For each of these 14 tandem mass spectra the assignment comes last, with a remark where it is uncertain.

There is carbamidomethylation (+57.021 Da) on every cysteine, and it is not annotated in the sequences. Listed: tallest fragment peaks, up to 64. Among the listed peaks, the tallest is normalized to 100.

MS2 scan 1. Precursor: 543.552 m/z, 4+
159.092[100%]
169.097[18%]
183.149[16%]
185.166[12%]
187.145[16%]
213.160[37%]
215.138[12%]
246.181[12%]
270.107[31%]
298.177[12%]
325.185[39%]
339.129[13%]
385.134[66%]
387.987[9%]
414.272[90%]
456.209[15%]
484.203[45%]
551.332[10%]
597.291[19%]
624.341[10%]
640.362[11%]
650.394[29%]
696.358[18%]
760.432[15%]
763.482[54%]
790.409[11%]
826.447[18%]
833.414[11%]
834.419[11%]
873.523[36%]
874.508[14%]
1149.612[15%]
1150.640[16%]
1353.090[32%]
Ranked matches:
1) ITTPINWVPGDDVIVHPAVK: 90%
Molecular formula: C101H159N25O28
Assigned peaks: 159.092 [W immonium], 169.097 [internal PA], 185.166 [internal VI-28], 187.145 [a2], 213.160 [internal VI], 215.138 [b2], 246.181 [y2], 270.107 [internal PGD], 298.177 [b3-18], 325.185 [internal PIN], 385.134 [internal PGDD], 414.272 [y4], 484.203 [internal PGDDV], 551.332 [y5], 597.291 [internal PGDDVI], 640.362 [b6], 650.394 [y6], 763.482 [y7], 826.447 [b7], 1149.612 [y11]

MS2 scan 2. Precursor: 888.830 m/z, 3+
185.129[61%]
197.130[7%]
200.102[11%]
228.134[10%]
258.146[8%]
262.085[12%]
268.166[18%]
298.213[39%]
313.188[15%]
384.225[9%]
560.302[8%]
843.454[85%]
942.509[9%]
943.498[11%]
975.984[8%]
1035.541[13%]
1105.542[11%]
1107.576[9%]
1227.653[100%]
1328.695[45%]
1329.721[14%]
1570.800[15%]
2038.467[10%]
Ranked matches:
1) ALLAQVGLTNLEITPSSLPENIDKK: 60%
Assigned peaks: 185.129 [b2], 200.102 [internal AQ], 228.134 [internal QV], 298.213 [b3], 313.188 [internal LAQ], 843.454 [y7], 1227.653 [y11], 1328.695 [y12]

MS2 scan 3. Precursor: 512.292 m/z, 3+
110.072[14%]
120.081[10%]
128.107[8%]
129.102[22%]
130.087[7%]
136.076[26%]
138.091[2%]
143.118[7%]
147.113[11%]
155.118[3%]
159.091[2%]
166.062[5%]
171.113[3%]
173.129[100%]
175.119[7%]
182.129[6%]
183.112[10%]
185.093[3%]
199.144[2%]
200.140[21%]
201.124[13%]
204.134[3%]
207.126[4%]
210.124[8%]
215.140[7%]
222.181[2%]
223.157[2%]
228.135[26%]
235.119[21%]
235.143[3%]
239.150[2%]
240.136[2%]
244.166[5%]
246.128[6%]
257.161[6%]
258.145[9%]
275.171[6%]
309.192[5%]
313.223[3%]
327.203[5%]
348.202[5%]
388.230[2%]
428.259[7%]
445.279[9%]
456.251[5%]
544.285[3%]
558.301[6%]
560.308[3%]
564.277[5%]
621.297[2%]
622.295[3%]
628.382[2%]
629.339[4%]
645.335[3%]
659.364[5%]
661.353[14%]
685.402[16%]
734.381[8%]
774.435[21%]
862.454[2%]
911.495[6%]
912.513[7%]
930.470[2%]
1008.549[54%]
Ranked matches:
1) TVQVVPHITDGIQK: 99%
Molecular formula: C68H115N19O21
Assigned peaks: 110.072 [H immonium], 129.102 [y1-18], 130.087 [y1-17], 138.091 [y2^2], 143.118 [internal GI-28], 147.113 [y1], 171.113 [internal GI], 173.129 [a2], 183.112 [b2-18], 199.144 [internal VV], 200.140 [internal VQ-28], 201.124 [b2], 207.126 [internal PH-28], 215.140 [internal IT], 228.135 [internal VQ], 235.119 [internal PH], 257.161 [y2-18], 258.145 [y2-17], 275.171 [y2], 327.203 [internal VQV], 348.202 [internal PHI], 445.279 [y4], 456.251 [y8^2], 560.308 [y5], 564.277 [internal PHITD], 621.297 [internal PHITDG], 659.364 [y12-17^2], 661.353 [y6], 774.435 [y7], 911.495 [y8], 1008.549 [y9]

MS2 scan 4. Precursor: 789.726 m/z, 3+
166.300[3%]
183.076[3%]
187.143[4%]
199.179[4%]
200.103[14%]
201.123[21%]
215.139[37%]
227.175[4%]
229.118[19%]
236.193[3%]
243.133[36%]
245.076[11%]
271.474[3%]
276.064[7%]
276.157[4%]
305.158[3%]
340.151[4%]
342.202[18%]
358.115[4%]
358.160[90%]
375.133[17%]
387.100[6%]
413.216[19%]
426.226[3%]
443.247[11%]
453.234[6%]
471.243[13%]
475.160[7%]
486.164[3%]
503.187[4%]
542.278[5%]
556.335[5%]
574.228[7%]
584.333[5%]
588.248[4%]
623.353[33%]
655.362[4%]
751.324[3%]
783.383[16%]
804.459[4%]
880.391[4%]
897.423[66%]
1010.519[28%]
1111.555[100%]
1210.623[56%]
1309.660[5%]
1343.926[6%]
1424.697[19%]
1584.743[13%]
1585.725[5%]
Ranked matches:
1) LEDLLAQCDVVTINCPLHEK: 99%
Molecular formula: C101H167N27O34S2
Assigned peaks: 199.179 [internal LL-28], 200.103 [internal AQ], 201.123 [internal VT], 215.139 [a2], 227.175 [internal LL], 229.118 [internal DL], 243.133 [b2], 245.076 [internal ED], 276.064 [internal CD], 276.157 [y2], 340.151 [b3-18], 342.202 [internal DLL], 358.160 [b3], 375.133 [internal CDV], 413.216 [y3], 443.247 [a4], 453.234 [b4-18], 471.243 [b4], 475.160 [internal AQCD], 503.187 [internal QCDV], 556.335 [a5], 584.333 [b5], 623.353 [y5], 655.362 [b6], 783.383 [y6], 880.391 [y7-17], 897.423 [y7], 1010.519 [y8], 1111.555 [y9], 1210.623 [y10], 1424.697 [y12], 1584.743 [y13]

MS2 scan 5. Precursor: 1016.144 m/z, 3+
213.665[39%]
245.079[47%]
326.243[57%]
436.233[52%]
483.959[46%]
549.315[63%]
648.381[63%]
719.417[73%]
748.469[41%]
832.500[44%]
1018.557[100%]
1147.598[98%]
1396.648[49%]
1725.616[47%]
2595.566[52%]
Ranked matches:
1) LLVVGPDDDEDDLCDEVEADLAVLFNR: 90%
Molecular formula: C130H204N32O50S
Assigned peaks: 326.243 [b3], 436.233 [y3], 549.315 [y4], 648.381 [y5], 719.417 [y6], 832.500 [y7], 1018.557 [y9], 1147.598 [y10], 1396.648 [b13]

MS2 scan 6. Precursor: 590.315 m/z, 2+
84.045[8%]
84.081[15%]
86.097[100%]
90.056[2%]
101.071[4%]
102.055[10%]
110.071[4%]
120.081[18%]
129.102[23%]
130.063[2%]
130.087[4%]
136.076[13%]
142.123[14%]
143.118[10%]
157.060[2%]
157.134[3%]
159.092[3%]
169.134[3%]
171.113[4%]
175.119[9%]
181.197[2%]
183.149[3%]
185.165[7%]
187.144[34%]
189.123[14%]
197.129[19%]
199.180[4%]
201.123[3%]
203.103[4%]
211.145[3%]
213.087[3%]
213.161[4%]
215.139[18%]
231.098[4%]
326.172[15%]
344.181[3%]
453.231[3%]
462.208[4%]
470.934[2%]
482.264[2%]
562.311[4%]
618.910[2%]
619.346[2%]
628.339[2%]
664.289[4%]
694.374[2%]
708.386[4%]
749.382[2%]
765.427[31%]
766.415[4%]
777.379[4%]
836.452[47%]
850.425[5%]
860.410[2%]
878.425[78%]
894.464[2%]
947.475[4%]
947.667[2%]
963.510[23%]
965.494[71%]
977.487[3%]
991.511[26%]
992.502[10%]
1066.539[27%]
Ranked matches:
1) TLEWFKAER: 60%
Assigned peaks: 84.045 [E-18 immonium], 84.081 [K-17 immonium], 86.097 [L/I immonium], 102.055 [E immonium], 120.081 [F immonium], 159.092 [W immonium], 175.119 [y1], 187.144 [a2], 197.129 [b2-18], 215.139 [b2], 326.172 [b3-18], 344.181 [b3], 836.452 [y6], 947.475 [y7-18], 965.494 [y7]

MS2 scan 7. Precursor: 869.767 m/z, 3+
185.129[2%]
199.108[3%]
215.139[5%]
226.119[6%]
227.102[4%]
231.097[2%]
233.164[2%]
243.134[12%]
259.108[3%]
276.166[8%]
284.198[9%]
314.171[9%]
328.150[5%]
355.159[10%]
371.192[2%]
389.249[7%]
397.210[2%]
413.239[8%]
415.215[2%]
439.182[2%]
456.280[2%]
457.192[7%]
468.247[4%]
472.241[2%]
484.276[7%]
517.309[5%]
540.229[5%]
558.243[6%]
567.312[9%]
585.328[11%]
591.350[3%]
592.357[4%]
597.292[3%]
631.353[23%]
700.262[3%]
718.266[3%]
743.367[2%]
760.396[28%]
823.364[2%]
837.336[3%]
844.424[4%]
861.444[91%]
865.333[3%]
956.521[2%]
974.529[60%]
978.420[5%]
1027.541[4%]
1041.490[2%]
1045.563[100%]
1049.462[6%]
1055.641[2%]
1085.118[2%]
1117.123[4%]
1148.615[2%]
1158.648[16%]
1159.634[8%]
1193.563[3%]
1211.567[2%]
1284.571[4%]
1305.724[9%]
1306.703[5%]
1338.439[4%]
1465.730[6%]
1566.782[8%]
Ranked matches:
1) AVLEATPETETCFIAITENQITR: 99%
Molecular formula: C112H183N29O40S
Assigned peaks: 185.129 [internal IA], 199.108 [internal TP], 215.139 [internal IT], 227.102 [internal PE], 231.097 [internal ET], 243.134 [internal LE], 276.166 [y2], 284.198 [b3], 314.171 [internal LEA], 328.150 [internal TPE], 389.249 [y3], 413.239 [b4], 415.215 [internal LEAT], 456.280 [a5], 457.192 [internal PETE], 484.276 [b5], 517.309 [y4], 558.243 [internal PETET], 567.312 [b6-18], 585.328 [b6], 631.353 [y5], 718.266 [internal PETETC], 743.367 [y6-17], 760.396 [y6], 844.424 [y7-17], 861.444 [y7], 956.521 [y8-18], 974.529 [y8], 1027.541 [y9-18], 1045.563 [y9], 1158.648 [y10], 1284.571 [b12-18], 1305.724 [y11], 1465.730 [y12], 1566.782 [y13]

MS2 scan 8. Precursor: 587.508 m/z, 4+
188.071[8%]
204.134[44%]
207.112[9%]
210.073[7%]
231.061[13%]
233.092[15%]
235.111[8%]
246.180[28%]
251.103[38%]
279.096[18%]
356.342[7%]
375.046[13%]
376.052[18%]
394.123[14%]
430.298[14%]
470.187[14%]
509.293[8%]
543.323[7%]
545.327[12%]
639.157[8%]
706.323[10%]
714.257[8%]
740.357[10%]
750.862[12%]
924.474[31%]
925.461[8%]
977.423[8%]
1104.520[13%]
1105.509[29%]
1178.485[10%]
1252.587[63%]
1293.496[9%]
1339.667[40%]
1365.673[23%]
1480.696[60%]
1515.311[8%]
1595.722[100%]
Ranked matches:
1) EKDDEDDGEDFKESYDALVK: 90%
Molecular formula: C99H147N23O43
Assigned peaks: 246.180 [y2], 430.298 [y4], 470.187 [b4-18], 545.327 [y5], 714.257 [b6-18], 750.862 [y13^2]

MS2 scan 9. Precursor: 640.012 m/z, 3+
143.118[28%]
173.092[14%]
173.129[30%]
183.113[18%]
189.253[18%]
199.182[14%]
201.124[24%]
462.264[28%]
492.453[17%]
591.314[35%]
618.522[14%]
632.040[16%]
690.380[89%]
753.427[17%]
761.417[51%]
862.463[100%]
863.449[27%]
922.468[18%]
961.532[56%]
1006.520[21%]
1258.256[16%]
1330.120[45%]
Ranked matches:
1) SIQQTQASLVTAVESLSR: 90%
Molecular formula: C80H140N24O30
Assigned peaks: 173.092 [internal TA], 173.129 [a2], 183.113 [b2-18], 201.124 [b2], 462.264 [y4], 591.314 [y5], 690.380 [y6], 761.417 [y7], 862.463 [y8], 961.532 [y9]

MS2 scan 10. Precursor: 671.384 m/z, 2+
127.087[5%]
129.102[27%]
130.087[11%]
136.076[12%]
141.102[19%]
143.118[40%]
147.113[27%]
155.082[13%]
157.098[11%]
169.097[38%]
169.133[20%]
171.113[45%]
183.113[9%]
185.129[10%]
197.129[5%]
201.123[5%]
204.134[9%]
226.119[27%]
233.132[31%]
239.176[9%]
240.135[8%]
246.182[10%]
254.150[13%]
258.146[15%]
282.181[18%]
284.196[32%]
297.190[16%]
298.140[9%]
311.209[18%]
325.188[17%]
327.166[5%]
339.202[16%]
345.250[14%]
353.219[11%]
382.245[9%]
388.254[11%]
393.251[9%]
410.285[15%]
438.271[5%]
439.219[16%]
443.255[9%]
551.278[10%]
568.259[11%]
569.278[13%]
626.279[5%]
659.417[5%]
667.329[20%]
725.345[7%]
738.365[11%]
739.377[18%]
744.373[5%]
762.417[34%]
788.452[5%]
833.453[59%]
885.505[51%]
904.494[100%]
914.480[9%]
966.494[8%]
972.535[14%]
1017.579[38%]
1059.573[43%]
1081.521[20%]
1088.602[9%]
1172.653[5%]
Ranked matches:
1) VGPALAAGCTVVVK: 99%
Molecular formula: C59H104N16O17S
Assigned peaks: 129.102 [a2], 130.087 [y1-17], 147.113 [y1], 157.098 [b2], 226.119 [internal GPA], 246.182 [y2], 254.150 [b3], 282.181 [internal PAL], 297.190 [a4], 325.188 [b4], 339.202 [internal GPAL], 345.250 [y3], 353.219 [internal PALA], 438.271 [b5], 762.417 [y7], 833.453 [y8], 904.494 [y9], 1017.579 [y10]

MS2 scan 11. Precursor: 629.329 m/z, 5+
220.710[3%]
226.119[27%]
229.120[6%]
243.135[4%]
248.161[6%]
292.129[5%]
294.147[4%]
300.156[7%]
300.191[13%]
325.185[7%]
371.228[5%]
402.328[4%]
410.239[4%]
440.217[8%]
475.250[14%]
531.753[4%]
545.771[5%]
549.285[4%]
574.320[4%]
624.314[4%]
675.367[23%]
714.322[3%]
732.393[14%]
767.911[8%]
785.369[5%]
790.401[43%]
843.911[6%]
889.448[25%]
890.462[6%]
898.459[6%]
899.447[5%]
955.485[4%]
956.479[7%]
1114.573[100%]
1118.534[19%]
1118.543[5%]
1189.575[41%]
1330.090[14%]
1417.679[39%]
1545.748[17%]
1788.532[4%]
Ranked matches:
1) VPGHDHAAIGYALDAGASIVIPQVDTVEQAK: 90%
Molecular formula: C139H220N38O45
Assigned peaks: 226.119 [internal PQ], 229.120 [y4-18^2], 292.129 [internal GYA], 300.156 [b9^3], 300.191 [internal SIV], 325.185 [internal PQV], 371.228 [internal ASIV], 440.217 [internal PQVD], 475.250 [y4], 549.285 [y10-17^2], 574.320 [y5], 675.367 [y6], 714.322 [b7], 785.369 [b8], 790.401 [y7], 898.459 [b9], 955.485 [b10], 1114.573 [y10], 1118.534 [b11], 1189.575 [b12], 1417.679 [b14], 1545.748 [b16]

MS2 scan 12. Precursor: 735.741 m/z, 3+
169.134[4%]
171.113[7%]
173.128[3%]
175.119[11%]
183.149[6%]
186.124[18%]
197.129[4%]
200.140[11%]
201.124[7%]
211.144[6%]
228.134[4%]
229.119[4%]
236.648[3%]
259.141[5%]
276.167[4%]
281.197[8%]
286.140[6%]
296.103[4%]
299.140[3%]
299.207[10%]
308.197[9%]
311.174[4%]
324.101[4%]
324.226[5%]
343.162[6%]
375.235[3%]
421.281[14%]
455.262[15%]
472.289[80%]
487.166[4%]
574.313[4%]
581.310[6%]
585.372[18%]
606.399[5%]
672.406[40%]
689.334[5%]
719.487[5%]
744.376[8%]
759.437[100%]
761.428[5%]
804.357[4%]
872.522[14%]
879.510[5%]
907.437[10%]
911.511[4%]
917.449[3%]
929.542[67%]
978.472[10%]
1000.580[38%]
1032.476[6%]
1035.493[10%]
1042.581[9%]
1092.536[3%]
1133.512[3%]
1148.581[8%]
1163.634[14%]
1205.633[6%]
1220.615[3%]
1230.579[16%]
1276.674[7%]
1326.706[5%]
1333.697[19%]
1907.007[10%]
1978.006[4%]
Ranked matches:
1) GKIPPLLCYYAGLSSLPVTR: 99%
Molecular formula: C102H165N25O27S
Assigned peaks: 169.134 [internal PV-28], 171.113 [internal GL], 173.128 [internal LS-28], 175.119 [y1], 183.149 [internal IP-28], 186.124 [b2], 197.129 [internal PV], 201.124 [internal LS], 211.144 [internal IP], 228.134 [y4-17^2], 236.648 [y4^2], 259.141 [y2-17], 276.167 [y2], 281.197 [b3-18], 299.207 [b3], 308.197 [internal IPP], 324.101 [internal CY], 324.226 [internal PLL], 375.235 [y3], 421.281 [internal IPPL], 455.262 [y4-17], 472.289 [y4], 487.166 [internal CYY], 581.310 [internal PPLLC], 585.372 [y5], 606.399 [b6], 672.406 [y6], 719.487 [b7], 744.376 [internal PPLLCY], 759.437 [y7], 872.522 [y8], 879.510 [b8], 929.542 [y9], 1000.580 [y10], 1042.581 [b9], 1163.634 [y11], 1205.633 [b10], 1276.674 [b11], 1326.706 [y12], 1333.697 [b12], 1907.007 [y17]

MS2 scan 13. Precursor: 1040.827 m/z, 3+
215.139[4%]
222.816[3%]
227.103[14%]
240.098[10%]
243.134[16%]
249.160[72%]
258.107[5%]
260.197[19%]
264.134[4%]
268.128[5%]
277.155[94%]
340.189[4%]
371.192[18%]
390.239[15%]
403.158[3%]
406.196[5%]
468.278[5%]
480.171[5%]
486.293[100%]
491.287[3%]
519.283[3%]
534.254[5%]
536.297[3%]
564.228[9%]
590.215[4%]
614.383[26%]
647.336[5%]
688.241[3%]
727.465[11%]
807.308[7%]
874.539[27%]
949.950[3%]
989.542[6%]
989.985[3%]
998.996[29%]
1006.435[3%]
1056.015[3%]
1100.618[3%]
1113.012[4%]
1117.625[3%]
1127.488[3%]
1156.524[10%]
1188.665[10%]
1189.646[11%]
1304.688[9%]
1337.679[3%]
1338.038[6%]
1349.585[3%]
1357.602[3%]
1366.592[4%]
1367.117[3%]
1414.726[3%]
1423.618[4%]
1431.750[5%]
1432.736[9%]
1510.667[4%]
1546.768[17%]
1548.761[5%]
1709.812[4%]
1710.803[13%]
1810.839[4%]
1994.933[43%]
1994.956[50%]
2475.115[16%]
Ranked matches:
1) LYIEQYSNDPSTYDQDAQDFLKPEIK: 99%
Molecular formula: C140H206N32O49
Assigned peaks: 215.139 [internal IE-28], 227.103 [internal PE], 240.098 [internal EQ-18], 243.134 [internal IE], 249.160 [a2], 258.107 [internal EQ], 260.197 [y2], 277.155 [b2], 340.189 [internal PEI], 371.192 [internal IEQ], 390.239 [b3], 406.196 [internal YIE], 468.278 [y4-18], 480.171 [internal YSND], 486.293 [y4], 491.287 [a4], 519.283 [b4], 534.254 [internal YIEQ], 564.228 [internal PSTYD], 614.383 [y5], 647.336 [b5], 727.465 [y6], 874.539 [y7], 1100.618 [y9-17], 1117.625 [y9], 1188.665 [y10], 1357.602 [b23-18^2], 1414.726 [y12-17], 1431.750 [y12], 1546.768 [y13], 1709.812 [y14], 1994.956 [y17]

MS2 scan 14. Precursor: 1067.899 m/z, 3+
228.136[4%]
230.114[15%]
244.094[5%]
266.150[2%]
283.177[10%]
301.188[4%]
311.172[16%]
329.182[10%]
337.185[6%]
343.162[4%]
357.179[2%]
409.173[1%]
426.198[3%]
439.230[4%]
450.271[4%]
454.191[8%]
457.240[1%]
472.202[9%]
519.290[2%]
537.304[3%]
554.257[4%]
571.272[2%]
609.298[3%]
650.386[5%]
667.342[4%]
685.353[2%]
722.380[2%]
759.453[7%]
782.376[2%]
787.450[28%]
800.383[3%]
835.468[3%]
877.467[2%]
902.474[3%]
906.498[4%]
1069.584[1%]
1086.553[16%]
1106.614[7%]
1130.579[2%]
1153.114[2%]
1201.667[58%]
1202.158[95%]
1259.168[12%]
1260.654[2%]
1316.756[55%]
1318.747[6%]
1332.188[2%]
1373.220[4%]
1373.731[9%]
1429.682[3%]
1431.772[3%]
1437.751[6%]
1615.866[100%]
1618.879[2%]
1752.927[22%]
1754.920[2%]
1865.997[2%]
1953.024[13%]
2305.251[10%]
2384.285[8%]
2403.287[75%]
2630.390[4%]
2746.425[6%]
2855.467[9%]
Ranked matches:
1) GATVQDLDPPAALSLHPSDPISLALLSAFER: 99%
Molecular formula: C143H229N37O46
Assigned peaks: 228.136 [internal VQ], 230.114 [b3], 244.094 [internal QD], 266.150 [internal PPA], 301.188 [a4], 311.172 [b4-18], 329.182 [b4], 337.185 [internal PPAA], 343.162 [internal VQD], 357.179 [internal QDL], 439.230 [b5-18], 450.271 [internal PPAAL], 457.240 [b5], 472.202 [internal QDLD], 537.304 [internal PPAALS], 554.257 [b6-18], 609.298 [y5], 667.342 [b7-18], 685.353 [b7], 722.380 [y6], 782.376 [b8-18], 800.383 [b8], 835.468 [y7], 906.498 [y8], 1106.614 [y10], 1153.114 [y22^2], 1201.667 [y23^2], 1202.158 [y23^2 13C], 1259.168 [y24^2], 1316.756 [y12], 1332.188 [b27-17^2], 1373.220 [y26^2], 1373.731 [y26^2 13C], 1431.772 [y13], 1615.866 [y15], 1752.927 [y16], 1865.997 [y17], 1953.024 [y18], 2305.251 [y22], 2384.285 [y23-18], 2630.390 [y25], 2855.467 [y27-18]

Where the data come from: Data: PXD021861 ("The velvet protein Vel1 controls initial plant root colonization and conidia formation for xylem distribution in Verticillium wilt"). Taxon: Verticillium dahliae JR2. The study characterises the four velvet proteins of the plant-pathogenic fungus Verticillium dahliae (Vel1, Vel2, Vel3, Vos1) in development, secondary metabolism and tomato infection. For the proteomics part, GFP-tagged velvet proteins were affinity-purified from vegetative mycelium with GFP-Trap beads and compared with free GFP and wild-type controls to find interaction partners. The proteins had been digested by trypsin. The spectra were recorded on Q Exactive HF. Where isotope peaks gave a fragment's charge, it was converted to its singly charged m/z.